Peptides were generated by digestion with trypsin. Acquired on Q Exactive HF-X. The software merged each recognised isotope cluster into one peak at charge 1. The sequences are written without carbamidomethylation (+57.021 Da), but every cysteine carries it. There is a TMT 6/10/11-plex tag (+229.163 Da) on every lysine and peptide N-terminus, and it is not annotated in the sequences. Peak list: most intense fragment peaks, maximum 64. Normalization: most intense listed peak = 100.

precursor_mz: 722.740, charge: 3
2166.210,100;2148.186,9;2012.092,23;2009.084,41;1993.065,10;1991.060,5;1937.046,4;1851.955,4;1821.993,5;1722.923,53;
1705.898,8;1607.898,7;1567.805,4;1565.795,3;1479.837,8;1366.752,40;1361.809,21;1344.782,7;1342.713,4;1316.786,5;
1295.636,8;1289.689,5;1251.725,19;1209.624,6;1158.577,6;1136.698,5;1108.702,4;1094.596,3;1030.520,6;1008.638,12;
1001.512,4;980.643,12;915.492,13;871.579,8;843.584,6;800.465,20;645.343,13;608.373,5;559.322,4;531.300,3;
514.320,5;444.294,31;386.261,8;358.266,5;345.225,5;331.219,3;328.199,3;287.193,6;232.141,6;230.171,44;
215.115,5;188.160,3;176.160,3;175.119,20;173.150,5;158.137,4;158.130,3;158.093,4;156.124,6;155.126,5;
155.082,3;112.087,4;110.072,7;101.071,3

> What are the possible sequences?
- GVQKHQDDLQDVIGR - very strong

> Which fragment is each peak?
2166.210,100 p;2148.186,9 none;2012.092,23 none;2009.084,41 none;1993.065,10 none;1991.060,5 none;1937.046,4 none;1851.955,4 none;1821.993,5 b12;1722.923,53 b11;
1705.898,8 b11-NH3;1607.898,7 b10;1567.805,4 none;1565.795,3 none;1479.837,8 b9;1366.752,40 b8;1361.809,21 none;1344.782,7 none;1342.713,4 none;1316.786,5 none;
1295.636,8 y11;1289.689,5 none;1251.725,19 b7;1209.624,6 none;1158.577,6 y10;1136.698,5 b6;1108.702,4 a6;1094.596,3 none;1030.520,6 y9;1008.638,12 b5;
1001.512,4 none;980.643,12 a5;915.492,13 y8;871.579,8 b4;843.584,6 a4;800.465,20 y7;645.343,13 none;608.373,5 none;559.322,4 y5;531.300,3 none;
514.320,5 b3;444.294,31 y4;386.261,8 b2;358.266,5 a2;345.225,5 y3;331.219,3 none;328.199,3 y3-NH3;287.193,6 b1;232.141,6 y2;230.171,44 tag ion;
215.115,5 y2-NH3;188.160,3 none;176.160,3 none;175.119,20 y1;173.150,5 none;158.137,4 none;158.130,3 none;158.093,4 y1-NH3;156.124,6 none;155.126,5 none;
155.082,3 none;112.087,4 imm. R-NH3;110.072,7 imm. H;101.071,3 imm. Q

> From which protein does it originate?
Deoxyribonuclease TATDN1 (TATDN1, Q6P1N9), residues 24 to 38.